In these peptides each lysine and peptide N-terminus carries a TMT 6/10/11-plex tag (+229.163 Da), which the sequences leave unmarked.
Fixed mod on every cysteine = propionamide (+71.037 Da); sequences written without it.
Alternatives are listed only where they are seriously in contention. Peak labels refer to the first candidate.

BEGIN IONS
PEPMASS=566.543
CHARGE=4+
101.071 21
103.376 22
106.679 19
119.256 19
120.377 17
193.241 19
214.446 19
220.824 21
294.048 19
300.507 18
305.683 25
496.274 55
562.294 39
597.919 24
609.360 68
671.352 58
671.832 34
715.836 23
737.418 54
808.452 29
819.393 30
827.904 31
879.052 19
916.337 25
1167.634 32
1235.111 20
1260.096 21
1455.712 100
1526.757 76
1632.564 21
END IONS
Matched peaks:
m/z 1167.634: y7
m/z 1455.712: y9
m/z 1526.757: y10
m/z 827.904: y11(2+)
m/z 496.274: b2
m/z 609.360: b3
m/z 737.418: b4
m/z 808.452: b5
m/z 819.393: y11-17(2+)
m/z 562.294: precursor-17(4+)
m/z 101.071: Imm-Q
Peptide candidates:
#1 HELQANCYEEVKDR	very likely, 90%
Modified residues: only the fixed ones | Formula: C91[13C]8H157N25[15N]2O31S | Share of listed intensity explained: 55% | Bonds covered: 5 of 13 | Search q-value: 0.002 | From protein: Cofilin-1 (Cfl1, P18760) | Species: Mus musculus | Observed mass: 2262.143 Da | Residues whose order the peaks leave open: H1-E2, N6-C7, Y8-R14

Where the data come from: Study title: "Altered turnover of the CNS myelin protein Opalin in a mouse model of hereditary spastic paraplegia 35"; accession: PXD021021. The biological source of the sample is Mus musculus. Experimental condition: material: brain myelin; mixed conditions: wild type and FA2H knockout at 6, 13 and 17 months. Proteolysis was carried out with trypsin. Recorded on LTQ Orbitrap Velos. Charge deconvolution was applied to those fragments whose charge was readable.